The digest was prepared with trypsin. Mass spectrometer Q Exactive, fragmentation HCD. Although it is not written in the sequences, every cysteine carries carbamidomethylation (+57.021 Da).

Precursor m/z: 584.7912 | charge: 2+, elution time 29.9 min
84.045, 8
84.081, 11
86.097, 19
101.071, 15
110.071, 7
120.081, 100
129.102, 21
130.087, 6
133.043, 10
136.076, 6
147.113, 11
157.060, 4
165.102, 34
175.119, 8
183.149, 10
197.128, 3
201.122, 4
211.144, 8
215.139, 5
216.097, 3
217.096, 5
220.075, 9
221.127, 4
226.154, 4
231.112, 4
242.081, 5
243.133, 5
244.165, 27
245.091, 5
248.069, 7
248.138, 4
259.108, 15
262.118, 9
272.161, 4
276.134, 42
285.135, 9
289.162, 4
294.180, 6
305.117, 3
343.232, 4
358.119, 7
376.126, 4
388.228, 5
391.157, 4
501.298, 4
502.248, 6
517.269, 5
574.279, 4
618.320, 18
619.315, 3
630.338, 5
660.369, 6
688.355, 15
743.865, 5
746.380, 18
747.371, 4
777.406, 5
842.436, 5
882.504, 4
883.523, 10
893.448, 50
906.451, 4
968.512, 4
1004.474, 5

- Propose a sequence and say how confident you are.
  FQFQTEVNR (prob. 0.99)

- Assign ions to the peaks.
  84.05 is Imm-E-H2O; 101.07 is Imm-Q; 120.08 is Imm-F; 175.12 is y1; 248.14 is a2; 259.11 is b2-NH3; 276.13 is b2; 289.16 is y2; 388.23 is y3; 502.25 is y8-H2O++; 517.27 is y4; 618.32 is y5; 746.38 is y6; 893.45 is y7; 1004.47 is y8-NH3

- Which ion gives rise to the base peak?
  m/z 120.081: Imm-F, the immonium ion of phenylalanine.